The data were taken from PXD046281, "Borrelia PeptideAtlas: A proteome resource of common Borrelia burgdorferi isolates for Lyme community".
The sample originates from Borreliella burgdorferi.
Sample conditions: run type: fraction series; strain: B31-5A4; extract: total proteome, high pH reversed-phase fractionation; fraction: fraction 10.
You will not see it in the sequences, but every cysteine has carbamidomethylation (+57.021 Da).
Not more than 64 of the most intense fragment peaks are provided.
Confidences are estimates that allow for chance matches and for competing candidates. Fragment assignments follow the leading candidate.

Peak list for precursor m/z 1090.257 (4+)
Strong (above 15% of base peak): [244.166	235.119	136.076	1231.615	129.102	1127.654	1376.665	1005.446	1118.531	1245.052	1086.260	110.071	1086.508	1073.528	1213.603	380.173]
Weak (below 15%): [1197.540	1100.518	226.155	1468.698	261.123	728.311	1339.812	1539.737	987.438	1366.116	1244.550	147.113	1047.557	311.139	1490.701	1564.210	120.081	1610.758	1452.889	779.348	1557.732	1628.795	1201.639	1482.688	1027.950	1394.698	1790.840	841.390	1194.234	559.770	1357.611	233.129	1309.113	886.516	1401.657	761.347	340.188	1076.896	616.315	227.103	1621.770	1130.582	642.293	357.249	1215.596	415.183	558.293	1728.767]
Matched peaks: nothing assigned
First choice: not identified
Measured neutral mass: 4356.999 Da